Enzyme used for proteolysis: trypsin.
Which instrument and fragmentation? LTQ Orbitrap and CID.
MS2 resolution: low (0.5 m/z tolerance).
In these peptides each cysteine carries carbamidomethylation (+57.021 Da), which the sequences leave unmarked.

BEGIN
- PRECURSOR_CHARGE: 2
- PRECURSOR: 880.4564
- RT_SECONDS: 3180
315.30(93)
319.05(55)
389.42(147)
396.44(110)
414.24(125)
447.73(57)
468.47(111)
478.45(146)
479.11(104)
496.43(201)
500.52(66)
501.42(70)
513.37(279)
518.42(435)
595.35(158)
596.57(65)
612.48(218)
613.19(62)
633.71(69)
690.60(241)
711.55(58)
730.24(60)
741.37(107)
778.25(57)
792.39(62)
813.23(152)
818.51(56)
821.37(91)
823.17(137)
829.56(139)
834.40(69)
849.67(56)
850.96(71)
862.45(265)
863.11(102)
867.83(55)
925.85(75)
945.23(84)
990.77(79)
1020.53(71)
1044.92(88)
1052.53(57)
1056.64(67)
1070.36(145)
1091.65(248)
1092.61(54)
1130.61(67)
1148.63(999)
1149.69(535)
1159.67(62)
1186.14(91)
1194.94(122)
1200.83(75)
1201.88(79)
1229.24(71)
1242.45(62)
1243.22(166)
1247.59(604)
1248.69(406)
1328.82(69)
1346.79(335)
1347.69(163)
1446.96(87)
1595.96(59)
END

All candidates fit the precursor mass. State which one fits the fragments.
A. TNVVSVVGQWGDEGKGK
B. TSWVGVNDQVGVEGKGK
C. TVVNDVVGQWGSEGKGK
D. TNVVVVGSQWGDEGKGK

D, namely TNVVVVGSQWGDEGKGK. Match counts for b and y ions: 11 for A, 6 for B, 6 for C and 15 for D.

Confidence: 99%
Ion assignments: b3 (315.30) | y4 (389.42) | b4-H2O (396.44) | b4 (414.24) | b5-NH3 (496.43) | y5-H2O (500.52) | y5-NH3 (501.42) | b5 (513.37) | y5 (518.42) | b6-NH3 (595.35) | b6 (612.48) | y7 (690.60) | b10-H2O (1052.53) | y10 (1091.65) | y10 iso1 (1092.61) | y11-H2O (1130.61) | y11 (1148.63) | y11 iso1 (1149.69) | y12 (1247.59) | y12 iso1 (1248.69) | y13-H2O (1328.82) | y13 (1346.79) | y13 iso1 (1347.69) | b16-H2O (1595.96)